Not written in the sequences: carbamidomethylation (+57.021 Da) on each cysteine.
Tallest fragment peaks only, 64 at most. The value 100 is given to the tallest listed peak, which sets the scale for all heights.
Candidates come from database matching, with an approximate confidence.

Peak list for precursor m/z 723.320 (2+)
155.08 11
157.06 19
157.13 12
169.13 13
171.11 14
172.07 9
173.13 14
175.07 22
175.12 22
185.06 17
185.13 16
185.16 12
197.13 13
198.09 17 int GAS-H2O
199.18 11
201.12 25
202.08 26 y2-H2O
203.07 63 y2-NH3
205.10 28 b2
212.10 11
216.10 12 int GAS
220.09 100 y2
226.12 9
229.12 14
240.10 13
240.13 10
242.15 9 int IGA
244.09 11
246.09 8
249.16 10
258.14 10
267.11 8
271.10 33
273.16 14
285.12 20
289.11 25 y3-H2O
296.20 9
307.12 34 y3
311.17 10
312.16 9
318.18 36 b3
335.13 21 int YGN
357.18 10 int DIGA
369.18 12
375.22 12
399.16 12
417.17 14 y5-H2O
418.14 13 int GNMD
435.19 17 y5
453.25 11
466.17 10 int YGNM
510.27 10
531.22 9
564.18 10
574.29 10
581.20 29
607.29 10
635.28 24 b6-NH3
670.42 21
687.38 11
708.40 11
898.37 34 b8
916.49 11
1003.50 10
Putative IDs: {"FGIYGNMDIGASSN": "90%"}
Modified residues: none | Chemical formula: C62H92N16O22S | Calculated mass: 1444.6293 Da | Backbone bonds with an ion: 6 of 13 | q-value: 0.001 | From protein: Outer membrane porin (SPO3430, Q5LMY2) | Location: 250-263 | Species: Ruegeria pomeroyi | Measured neutral mass: 1444.625 Da | Order not shown by the fragments: F1-G2, Y4-D8, G10-A11, S13-N14

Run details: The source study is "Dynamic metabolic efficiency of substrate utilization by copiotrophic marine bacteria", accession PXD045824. Species listed for the study: Alteromonas macleodii and Ruegeria pomeroyi DSS-3. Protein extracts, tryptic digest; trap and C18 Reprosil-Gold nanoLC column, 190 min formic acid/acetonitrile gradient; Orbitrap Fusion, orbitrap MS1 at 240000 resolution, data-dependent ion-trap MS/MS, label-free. Experimental condition: strain: DSS-3; material: cells; medium: acetate. Enzyme used for proteolysis: trypsin. Source instrument: Orbitrap Fusion.